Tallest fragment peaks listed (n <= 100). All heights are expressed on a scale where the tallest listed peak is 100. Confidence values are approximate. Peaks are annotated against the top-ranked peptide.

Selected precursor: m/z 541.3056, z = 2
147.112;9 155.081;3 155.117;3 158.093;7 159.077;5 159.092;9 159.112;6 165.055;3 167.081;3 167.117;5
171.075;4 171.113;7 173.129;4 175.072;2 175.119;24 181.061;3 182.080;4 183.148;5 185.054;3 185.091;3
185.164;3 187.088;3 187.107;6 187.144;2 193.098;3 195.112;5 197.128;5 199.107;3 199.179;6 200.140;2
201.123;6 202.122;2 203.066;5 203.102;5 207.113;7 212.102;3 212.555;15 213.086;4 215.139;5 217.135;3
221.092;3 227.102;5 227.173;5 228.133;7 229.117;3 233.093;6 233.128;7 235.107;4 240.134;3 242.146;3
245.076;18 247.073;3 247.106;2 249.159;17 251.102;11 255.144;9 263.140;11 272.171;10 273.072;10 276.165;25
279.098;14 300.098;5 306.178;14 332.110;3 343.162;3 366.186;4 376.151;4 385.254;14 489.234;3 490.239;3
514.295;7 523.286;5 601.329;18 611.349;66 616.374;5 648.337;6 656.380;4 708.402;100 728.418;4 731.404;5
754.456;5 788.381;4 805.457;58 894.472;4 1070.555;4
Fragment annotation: 175.12 = y1 +R, 272.17 = y2 +P, 385.25 = y3 +L, 514.30 = y4 +E, 611.35 = y5 +P, 306.18 = y5^2, 708.40 = y6 +P, 805.46 = y7 +P, 158.09 = y1-NH3, 255.14 = y2-NH3, 249.16 = a2, 167.12 = internal PP-CO, 195.11 = internal PP, 199.11 = internal PE-CO, 227.10 = internal PE
First choice: IYPPPELPR
Confidence: firm
Close rivals: none close
Mods: none; Chemical formula: C52H80N12O13; Theoretical neutral mass: 1080.5968 Da; Error: -0.1 ppm; Explained intensity: 47%; Cleavages seen: 7 of 8; From protein: G patch domain-containing protein 1 (GPATCH1, Q9BRR8); Observed mass: 1080.597 Da

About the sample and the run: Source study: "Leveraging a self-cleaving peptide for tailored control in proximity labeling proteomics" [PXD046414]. Organism(s): Homo sapiens. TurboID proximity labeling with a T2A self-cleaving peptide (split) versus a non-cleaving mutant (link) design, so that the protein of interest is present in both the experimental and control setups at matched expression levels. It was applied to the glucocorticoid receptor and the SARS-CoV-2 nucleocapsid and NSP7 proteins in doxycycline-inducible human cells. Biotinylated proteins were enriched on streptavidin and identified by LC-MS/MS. Conditions of this sample: material: cells; extract: streptavidin pull-down of biotinylated proteins. Enzyme: trypsin. The mass spectrometer used for acquisition was Q Exactive HF. Multiply charged fragments may be listed at their singly charged m/z, since the data were charge-deconvoluted.